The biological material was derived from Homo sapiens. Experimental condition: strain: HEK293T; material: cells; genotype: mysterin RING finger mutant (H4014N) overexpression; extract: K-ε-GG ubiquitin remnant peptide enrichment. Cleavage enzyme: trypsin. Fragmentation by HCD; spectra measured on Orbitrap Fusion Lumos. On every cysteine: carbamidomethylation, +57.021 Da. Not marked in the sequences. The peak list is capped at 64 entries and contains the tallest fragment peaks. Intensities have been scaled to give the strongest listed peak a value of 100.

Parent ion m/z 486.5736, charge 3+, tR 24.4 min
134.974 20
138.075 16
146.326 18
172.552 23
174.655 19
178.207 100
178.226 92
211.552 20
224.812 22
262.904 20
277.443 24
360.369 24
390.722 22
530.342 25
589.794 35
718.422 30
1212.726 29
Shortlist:
1. AAHYCHSTLK[GG]R (probable, 90%)
Elemental formula: C61H96N22O18S; Theoretical neutral mass: 1456.6994 Da; Error: -0.3 ppm; Backbone bonds with an ion: 3 of 10; Source protein: KIF-binding protein (KIFBP, Q96EK5); Organism: Homo sapiens
Identified fragments: 530.342 (y3), 718.422 (y5), 589.794 (y8(2+))